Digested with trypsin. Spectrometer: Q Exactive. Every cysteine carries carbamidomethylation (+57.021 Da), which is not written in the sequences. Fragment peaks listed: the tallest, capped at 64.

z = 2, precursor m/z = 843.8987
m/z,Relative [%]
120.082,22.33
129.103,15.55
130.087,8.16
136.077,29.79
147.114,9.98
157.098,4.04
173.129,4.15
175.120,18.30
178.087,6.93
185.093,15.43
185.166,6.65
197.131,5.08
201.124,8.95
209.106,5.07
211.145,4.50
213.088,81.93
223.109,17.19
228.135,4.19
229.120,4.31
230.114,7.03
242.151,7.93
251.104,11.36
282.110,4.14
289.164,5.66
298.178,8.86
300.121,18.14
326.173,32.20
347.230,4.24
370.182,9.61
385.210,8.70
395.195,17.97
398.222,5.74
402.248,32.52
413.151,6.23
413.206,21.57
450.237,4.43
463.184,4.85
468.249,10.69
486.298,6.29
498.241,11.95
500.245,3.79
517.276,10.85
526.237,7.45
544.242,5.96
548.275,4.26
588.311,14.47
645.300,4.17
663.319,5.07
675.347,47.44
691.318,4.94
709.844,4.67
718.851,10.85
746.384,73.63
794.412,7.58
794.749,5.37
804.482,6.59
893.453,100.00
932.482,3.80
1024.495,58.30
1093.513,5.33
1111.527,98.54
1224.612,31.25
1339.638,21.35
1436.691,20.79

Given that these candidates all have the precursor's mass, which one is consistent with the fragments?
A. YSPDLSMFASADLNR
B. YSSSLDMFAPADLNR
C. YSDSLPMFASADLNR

A, i.e. YSPDLSMFASADLNR.

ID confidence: near certain
Marked peaks:
175.120,y1
289.164,y2
402.248,y3
517.276,y4
588.311,y5
675.347,y6
746.384,y7
893.453,y8
1024.495,y9
1111.527,y10
1224.612,y11
1339.638,y12
1436.691,y13
718.851,y13^2
251.104,b2
463.184,b4
500.245,y4-17
1093.513,y10-18
709.844,y13-18^2
223.109,a2
157.098,int SP-28
173.129,int LS-28
185.093,int SP
201.124,int LS
213.088,int PD
228.135,int LN
229.120,int DL
230.114,int ASA
282.110,int SPD-18
300.121,int SPD
326.173,int PDL
413.206,int SPDL
691.318,int PDLSMF
120.082,immonium F
136.077,immonium Y